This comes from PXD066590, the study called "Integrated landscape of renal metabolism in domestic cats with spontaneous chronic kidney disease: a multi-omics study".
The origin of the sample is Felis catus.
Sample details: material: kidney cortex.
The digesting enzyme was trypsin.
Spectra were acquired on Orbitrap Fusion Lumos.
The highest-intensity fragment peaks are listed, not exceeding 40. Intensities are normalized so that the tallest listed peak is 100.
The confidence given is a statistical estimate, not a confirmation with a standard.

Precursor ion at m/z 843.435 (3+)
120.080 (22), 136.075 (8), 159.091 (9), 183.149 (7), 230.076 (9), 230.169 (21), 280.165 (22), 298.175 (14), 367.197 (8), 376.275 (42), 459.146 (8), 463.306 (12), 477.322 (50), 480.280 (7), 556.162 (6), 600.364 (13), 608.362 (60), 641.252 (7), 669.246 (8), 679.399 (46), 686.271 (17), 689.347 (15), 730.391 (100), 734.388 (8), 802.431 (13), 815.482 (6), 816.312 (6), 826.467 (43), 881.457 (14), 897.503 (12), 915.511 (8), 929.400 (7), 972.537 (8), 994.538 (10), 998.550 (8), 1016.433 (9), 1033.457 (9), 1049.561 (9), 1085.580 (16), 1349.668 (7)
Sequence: NDNDNIFLSPLSISTAFAMTK[TMT6plex]
Posterior probability: 0.99
Mods: a TMT 6/10/11-plex tag on K21 | Elemental formula: C109[13C]4H179N26[15N]O36S | Calculated monoisotopic mass: 2527.2831 Da | Backbone bonds with an ion: 12 of 20 | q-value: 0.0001 | Protein match: Serpin family C member 1 (SERPINC1, A0ABI7WBG2) | Measured neutral mass: 2527.283 Da | Order taken from the database: N1-D2, N3-D4, N5-I6, F7-S9, P10-I13
Matched peaks: 376.275 y1, 477.322 y2, 608.362 y3, 679.399 y4, 826.467 y5, 897.503 y6, 998.550 y7, 1085.580 y8, 230.076 b2, 459.146 b4, 686.271 b6, 1033.457 b9, 556.162 b5-NH3, 669.246 b6-NH3, 816.312 b7-NH3, 929.400 b8-NH3, 1016.433 b9-NH3, 280.165 internal-LSP-H2O, 298.175 internal-LSP, 120.080 imm(F), 230.169 cleaved tag